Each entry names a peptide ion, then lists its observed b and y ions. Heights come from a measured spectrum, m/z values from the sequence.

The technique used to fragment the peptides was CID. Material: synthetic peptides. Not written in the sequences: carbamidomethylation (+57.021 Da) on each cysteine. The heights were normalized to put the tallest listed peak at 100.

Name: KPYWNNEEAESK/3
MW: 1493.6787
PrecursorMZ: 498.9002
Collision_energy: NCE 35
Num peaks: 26
217.616 3 y4^2+
226.155 17 b2
234.145 15 y2
345.174 11 b5^2+
346.659 5 y6^2+
363.187 12 y3
389.218 6 b3
402.195 23 b6^2+
403.680 14 y7^2+
434.225 67 y4
460.701 5 y8^2+
466.717 83 b7^2+
531.238 35 b8^2+
553.741 3 y9^2+
563.267 100 y5
566.757 8 b9^2+
575.298 9 b4
631.278 14 b10^2+
635.273 18 y10^2+
674.794 8 b11^2+
683.799 3 y11^2+
689.341 11 b5
692.310 20 y6
803.383 6 b6
806.353 6 y7
932.426 3 b7

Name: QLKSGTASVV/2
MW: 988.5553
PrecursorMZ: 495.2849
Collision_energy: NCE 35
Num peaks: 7
217.155 6 y2
370.245 11 b3
387.211 17 b8^2+
436.745 100 b9^2+
748.420 11 y8
773.415 17 b8
872.484 6 b9

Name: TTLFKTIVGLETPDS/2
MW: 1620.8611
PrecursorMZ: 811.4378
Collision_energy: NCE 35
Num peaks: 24
318.130 46 y3
419.177 31 y4
463.255 3 b4
537.832 2 b10^2+
548.220 22 y5
591.350 4 b5
652.877 4 b12^2+
653.848 4 y12^2+
661.304 5 y6
692.398 6 b6
701.403 6 b13^2+
710.390 8 y13^2+
718.325 73 y7
758.917 10 b14^2+
817.394 1 y8
904.550 100 b8
930.478 3 y9
961.572 5 b9
1031.526 8 y10
1074.656 73 b10
1159.620 5 y11
1203.698 48 b11
1304.746 47 b12
1306.689 5 y12

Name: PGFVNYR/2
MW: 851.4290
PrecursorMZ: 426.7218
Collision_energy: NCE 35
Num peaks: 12
155.081 37 b2
175.119 6 y1
302.150 39 b3
338.182 13 y2
349.685 6 y5^2+
401.218 14 b4
452.225 65 y3
515.261 3 b5
551.294 77 y4
678.325 2 b6
698.362 77 y5
755.383 100 y6